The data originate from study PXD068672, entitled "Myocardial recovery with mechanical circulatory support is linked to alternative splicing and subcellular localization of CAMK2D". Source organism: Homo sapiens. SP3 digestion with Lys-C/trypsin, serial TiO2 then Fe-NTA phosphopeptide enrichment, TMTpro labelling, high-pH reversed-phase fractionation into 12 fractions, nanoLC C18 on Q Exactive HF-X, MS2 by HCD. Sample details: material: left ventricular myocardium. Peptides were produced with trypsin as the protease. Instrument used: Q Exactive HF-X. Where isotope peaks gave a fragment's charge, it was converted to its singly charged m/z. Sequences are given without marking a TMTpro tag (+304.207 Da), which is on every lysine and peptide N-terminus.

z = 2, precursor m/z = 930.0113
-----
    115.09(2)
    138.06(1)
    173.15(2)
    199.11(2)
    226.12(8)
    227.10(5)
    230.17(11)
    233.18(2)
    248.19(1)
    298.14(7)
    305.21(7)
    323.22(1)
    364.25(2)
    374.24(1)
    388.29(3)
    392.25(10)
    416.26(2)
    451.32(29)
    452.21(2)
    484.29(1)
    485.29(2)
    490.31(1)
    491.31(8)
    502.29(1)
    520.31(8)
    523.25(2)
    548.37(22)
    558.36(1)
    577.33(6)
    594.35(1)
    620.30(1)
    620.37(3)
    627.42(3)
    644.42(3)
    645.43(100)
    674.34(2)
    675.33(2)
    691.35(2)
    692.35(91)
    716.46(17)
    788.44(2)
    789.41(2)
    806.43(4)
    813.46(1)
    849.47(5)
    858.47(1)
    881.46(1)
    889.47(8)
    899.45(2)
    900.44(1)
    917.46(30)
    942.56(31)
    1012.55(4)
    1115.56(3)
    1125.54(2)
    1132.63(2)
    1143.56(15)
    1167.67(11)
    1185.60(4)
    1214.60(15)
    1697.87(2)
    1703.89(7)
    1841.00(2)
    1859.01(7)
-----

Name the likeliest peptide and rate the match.
SQGDPQPEAPPK
Certainty: firm

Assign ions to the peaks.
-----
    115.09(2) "unknown"
    138.06(1) "unknown"
    173.15(2) "unknown"
    199.11(2) "int. PE-28"
    226.12(8) "int. PQ"
    227.10(5) "int. PE"
    230.17(11) "unknown"
    233.18(2) "unknown"
    248.19(1) "unknown"
    298.14(7) "int. PEA"
    305.21(7) "intact tag"
    323.22(1) "unknown"
    364.25(2) "a1"
    374.24(1) "unknown"
    388.29(3) "unknown"
    392.25(10) "b1"
    416.26(2) "unknown"
    451.32(29) "y1"
    452.21(2) "int. PQPE"
    484.29(1) "unknown"
    485.29(2) "unknown"
    490.31(1) "unknown"
    491.31(8) "unknown"
    502.29(1) "b2-18"
    520.31(8) "b2"
    523.25(2) "int. PQPEA"
    548.37(22) "y2"
    558.36(1) "unknown"
    577.33(6) "b3"
    594.35(1) "unknown"
    620.30(1) "int. PQPEAP"
    620.37(3) "unknown"
    627.42(3) "y3-18"
    644.42(3) "unknown"
    645.43(100) "y3"
    674.34(2) "b4-18"
    675.33(2) "b4-17"
    691.35(2) "unknown"
    692.35(91) "b4"
    716.46(17) "y4"
    788.44(2) "unknown"
    789.41(2) "b5"
    806.43(4) "unknown"
    813.46(1) "unknown"
    849.47(5) "unknown"
    858.47(1) "unknown"
    881.46(1) "unknown"
    889.47(8) "a6"
    899.45(2) "b6-18"
    900.44(1) "b6-17"
    917.46(30) "b6"
    942.56(31) "y6"
    1012.55(4) "unknown"
    1115.56(3) "a8"
    1125.54(2) "unknown"
    1132.63(2) "unknown"
    1143.56(15) "b8"
    1167.67(11) "y8"
    1185.60(4) "unknown"
    1214.60(15) "b9"
    1697.87(2) "unknown"
    1703.89(7) "unknown"
    1841.00(2) "unknown"
    1859.01(7) "precursor"
-----